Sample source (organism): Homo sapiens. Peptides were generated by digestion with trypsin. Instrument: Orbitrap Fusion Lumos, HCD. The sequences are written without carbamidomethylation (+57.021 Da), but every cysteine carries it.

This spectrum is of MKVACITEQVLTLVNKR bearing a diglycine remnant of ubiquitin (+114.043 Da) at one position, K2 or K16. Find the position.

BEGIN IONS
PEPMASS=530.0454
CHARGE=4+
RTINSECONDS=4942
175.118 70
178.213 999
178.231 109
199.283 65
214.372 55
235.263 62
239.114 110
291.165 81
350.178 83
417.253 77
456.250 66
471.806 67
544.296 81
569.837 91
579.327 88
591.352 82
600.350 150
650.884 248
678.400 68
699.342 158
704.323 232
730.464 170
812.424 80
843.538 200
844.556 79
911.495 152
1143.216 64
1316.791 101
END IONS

K2 accounts for y11++ at 650.884, b5 at 704.323 and y7 at 843.538, which K16 cannot do. The site of modification is K2; the peptide is MK[GG]VACITEQVLTLVNKR.

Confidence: high
Annotated peaks: y11++ at 650.884 | b5 at 704.323 | y7 at 843.538 | y6 at 730.464 | y10++ at 600.350 | y10-H2O++ at 591.352 | b4 at 544.296 | y3 at 417.253 | y1 at 175.118 | y8++ at 471.806